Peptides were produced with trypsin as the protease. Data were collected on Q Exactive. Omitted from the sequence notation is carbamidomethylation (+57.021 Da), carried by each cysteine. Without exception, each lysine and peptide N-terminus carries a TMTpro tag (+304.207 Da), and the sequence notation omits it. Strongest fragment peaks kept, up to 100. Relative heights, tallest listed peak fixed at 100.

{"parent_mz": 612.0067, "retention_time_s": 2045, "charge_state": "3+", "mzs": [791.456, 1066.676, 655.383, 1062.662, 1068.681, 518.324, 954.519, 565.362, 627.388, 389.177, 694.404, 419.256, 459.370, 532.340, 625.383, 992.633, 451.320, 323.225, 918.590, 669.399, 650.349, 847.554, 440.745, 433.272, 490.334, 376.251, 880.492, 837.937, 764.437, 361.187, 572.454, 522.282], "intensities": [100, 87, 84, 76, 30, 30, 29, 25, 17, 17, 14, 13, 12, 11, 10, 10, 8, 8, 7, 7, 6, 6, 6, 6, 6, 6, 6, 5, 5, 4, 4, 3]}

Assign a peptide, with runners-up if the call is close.
- NVHPQYPEGGK (confidence 99%)

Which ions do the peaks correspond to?
451.32	y1
565.36	y3
694.40	y4
791.46	y5
954.52	y6
419.26	b1
518.32	b2
655.38	b3
880.49	b5
522.28	b6^2
490.33	a2
627.39	a3

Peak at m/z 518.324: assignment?
You are looking at b2 at m/z 518.324, which corresponds to the first 2 residues (NV), charge 1+.